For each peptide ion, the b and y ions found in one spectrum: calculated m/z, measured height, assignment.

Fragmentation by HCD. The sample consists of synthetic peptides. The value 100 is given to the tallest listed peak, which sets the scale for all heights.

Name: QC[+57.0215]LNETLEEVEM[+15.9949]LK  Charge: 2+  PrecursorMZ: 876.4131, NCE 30
147.113	19	y1
260.197	19	y2
289.096	84	b2
402.181	28	b3
407.232	41	y3
516.224	7	b4
536.275	42	y4
635.343	42	y5
764.386	46	y6
859.398	21	b7
893.428	89	y7
1006.513	76	y8
1107.560	100	y9
1236.603	42	y10
1350.646	55	y11
1463.730	35	y12

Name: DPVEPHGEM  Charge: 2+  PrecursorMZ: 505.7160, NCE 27
150.058	17	y1
213.087	46	b2
312.155	38	b3
399.676	12	y7^2+
431.190	23	b8^2+
441.198	27	b4
448.203	91	y8^2+
473.181	31	y4
570.234	100	y5
699.277	68	y6
798.345	76	y7
895.398	5	y8

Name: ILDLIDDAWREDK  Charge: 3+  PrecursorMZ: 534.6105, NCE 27
147.113	2	y1
227.175	13	b2
262.140	3	y2
342.202	9	b3
402.704	1	y6^2+
455.286	1	b4
460.217	2	y7^2+
517.731	5	y8^2+
547.283	2	y4
574.273	15	y9^2+
630.815	16	y10^2+
688.328	100	y11^2+
733.363	2	y5
744.870	37	y12^2+
804.400	3	y6
919.427	3	y7
1034.454	7	y8
1147.538	2	y9

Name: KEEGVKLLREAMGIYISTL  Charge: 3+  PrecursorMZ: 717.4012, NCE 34
132.102	29	y1
233.150	66	y2
258.145	5	b2
320.182	13	y3
387.187	7	b3
444.209	1	b4
527.324	1	b9^2+
543.277	6	b5
627.364	4	b11^2+
671.372	3	b6
692.884	5	b12^2+
721.395	48	b13^2+
766.435	1	y7
777.937	100	b14^2+
784.456	1	b7
859.469	87	b15^2+
916.011	19	b16^2+
959.527	9	b17^2+
1010.051	1	b18^2+

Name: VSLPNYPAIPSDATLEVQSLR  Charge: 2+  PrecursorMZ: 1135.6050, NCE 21
175.119	4	y1
375.235	4	y3
503.294	5	y4
511.287	3	b5
602.362	5	y5
658.346	3	y12^2+
674.351	37	b6
731.405	5	y6
771.404	2	b7
798.933	4	y15^2+
842.441	6	b8
844.489	2	y7
880.465	5	y16^2+
945.536	2	y8
955.525	55	b9
986.013	99	y18^2+
1016.573	3	y9
1042.555	18	y19^2+
1086.071	2	y20^2+
1131.600	1	y10
1218.632	1	y11
1315.685	100	y12
1428.769	5	y13
1499.806	3	y14
1539.805	2	b15
1596.859	50	y15

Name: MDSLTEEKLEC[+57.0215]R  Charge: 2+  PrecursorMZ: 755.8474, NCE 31
175.119	8	y1
247.075	31	b2
334.107	47	b3
335.150	30	y2
417.711	5	y6^2+
464.192	23	y3
532.756	32	y8^2+
577.276	42	y4
589.298	15	y9^2+
632.814	68	y10^2+
690.327	26	y11^2+
705.371	47	y5
834.414	54	y6
963.456	62	y7
1047.503	9	b9
1064.504	100	y8
1264.620	8	y10

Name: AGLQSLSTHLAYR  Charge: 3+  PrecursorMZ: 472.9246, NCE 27
129.066	6	b2
175.119	6	y1
242.150	26	b3
330.185	10	y5^2+
338.182	5	y2
370.208	2	b4
380.709	7	y6^2+
409.219	18	y3
424.225	34	y7^2+
480.767	21	y8^2+
522.303	20	y4
524.283	100	y9^2+
588.312	46	y10^2+
644.854	12	y11^2+
659.362	13	y5
673.365	21	y12^2+
760.410	11	y6
847.442	30	y7
960.526	7	y8
1047.558	7	y9

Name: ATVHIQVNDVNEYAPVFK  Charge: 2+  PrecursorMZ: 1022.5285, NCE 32
147.113	14	y1
294.181	47	y2
393.250	4	y3
409.219	65	b4
489.754	2	b9^2+
490.302	100	y4
522.303	40	b5
561.340	25	y5
596.309	3	b11^2+
650.362	24	b6
660.831	15	b12^2+
724.403	11	y6
742.362	3	b13^2+
749.430	17	b7
853.445	5	y7
863.473	4	b8
886.952	19	y15^2+
936.486	3	y16^2+
967.488	11	y8
978.500	11	b9
1066.557	6	y9
1077.569	12	b10
1191.612	5	b11
1295.627	15	y11
1320.654	13	b12
1394.695	13	y12
1483.718	11	b13
1522.754	19	y13
1554.755	23	b14
1635.838	15	y14

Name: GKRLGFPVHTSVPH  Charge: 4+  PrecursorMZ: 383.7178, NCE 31
156.077	100	y1
171.616	4	b3^2+
186.124	3	b2
253.130	90	y2
270.642	3	y5^2+
291.824	3	y8^3+
330.203	12	b6^2+
331.531	4	b9^3+
339.172	23	y6^2+
342.225	8	b3
352.198	6	y3
378.729	35	b7^2+
388.706	3	y7^2+
428.264	14	b8^2+
437.233	15	y8^2+
439.230	10	y4
449.582	4	y12^3+
455.309	3	b4
492.281	3	y13^3+
496.793	13	b9^2+
510.767	2	y9^2+
512.330	13	b5
540.278	11	y5
547.317	5	b10^2+
590.833	7	b11^2+
677.337	5	y6
855.520	7	b8